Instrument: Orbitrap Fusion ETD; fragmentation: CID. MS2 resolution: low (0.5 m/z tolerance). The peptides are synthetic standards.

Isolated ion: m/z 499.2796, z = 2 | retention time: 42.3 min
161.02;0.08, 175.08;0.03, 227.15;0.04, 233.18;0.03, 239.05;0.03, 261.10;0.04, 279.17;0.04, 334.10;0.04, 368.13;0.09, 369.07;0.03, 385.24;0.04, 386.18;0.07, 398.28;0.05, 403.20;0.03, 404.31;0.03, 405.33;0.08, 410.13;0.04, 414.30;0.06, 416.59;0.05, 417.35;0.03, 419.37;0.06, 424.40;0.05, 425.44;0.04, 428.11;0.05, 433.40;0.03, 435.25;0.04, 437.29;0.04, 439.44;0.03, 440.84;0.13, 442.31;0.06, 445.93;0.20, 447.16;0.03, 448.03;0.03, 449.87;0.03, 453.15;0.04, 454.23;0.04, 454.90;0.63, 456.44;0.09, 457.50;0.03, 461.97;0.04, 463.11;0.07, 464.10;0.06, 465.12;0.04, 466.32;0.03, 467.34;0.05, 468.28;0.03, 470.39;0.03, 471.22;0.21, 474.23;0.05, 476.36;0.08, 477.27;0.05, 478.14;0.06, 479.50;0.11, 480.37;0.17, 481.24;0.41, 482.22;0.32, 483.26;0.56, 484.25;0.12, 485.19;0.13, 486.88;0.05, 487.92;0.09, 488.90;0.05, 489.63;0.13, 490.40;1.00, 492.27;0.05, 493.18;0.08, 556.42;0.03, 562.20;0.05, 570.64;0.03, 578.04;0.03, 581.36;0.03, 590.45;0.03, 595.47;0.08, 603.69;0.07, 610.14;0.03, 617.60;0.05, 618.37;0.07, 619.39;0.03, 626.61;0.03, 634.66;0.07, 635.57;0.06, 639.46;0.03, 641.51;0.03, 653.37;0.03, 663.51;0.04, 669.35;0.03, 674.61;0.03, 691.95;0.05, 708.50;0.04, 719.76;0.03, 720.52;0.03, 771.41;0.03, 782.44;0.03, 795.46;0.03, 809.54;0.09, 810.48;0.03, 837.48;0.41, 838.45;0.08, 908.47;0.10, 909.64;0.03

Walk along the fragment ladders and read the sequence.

Precursor m/z 499.2796 at 2+ works out to 996.545 Da neutral mass.

From the C-terminus, the y series, with water plus one proton (19.018) as its origin:
y ion 482.22: +463.20 = residues left unassigned
y ion 708.50: +226.28 = maybe E + P, or L/I + L/I; order not shown
y ion 809.54: +101.04 = T
Spacing between the final y ion and MH+: 188.01 = maybe G + M, or S + T; order not shown

Beginning at a proton (1.007), read the b ions from the N-terminus:
b ion 403.20: +402.19 = residues left unassigned
b ion 653.37: +250.17 = maybe H + L/I, or S + Y; order not shown
b ion 837.48: +184.11 = maybe A + L/I, or P + S; order not shown
b ion 908.47: +70.99 = A
MH+ less water exceeds the last b ion by 71.07, corresponding to A

Across the two ladders, b 403.20 to the complement of y 708.50: 113.14 = L/I
Across the two ladders, b 403.20 to the complement of y 482.22: 113.14 = L/I
Across the two ladders, b 653.37 to the complement of y 482.22: 137.03 = H

Partial sequence: {188.01}TLLH{184.11}AA. L = Leu or Ile.

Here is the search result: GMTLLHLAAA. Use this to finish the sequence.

Gap 188.01 -> GM (188.062)
Gap 184.11 -> LA (184.121)
The whole peptide comes to 996.543 Da, against 996.545 measured.

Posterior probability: 99%
Interpreted peaks: 482.22 y5, 708.50 y7 +LL, 809.54 y8 +T, 471.22 y9^2 +M, 403.20 b4, 653.37 b6 +LH, 837.48 b8 +LA, 908.47 b9 +A, 454.90 b9^2, 385.24 b4-H2O, 161.02 y2 or a2, 490.40 precursor-H2O^2, 810.48 y8+i, 838.45 b8+i, 909.64 b9+i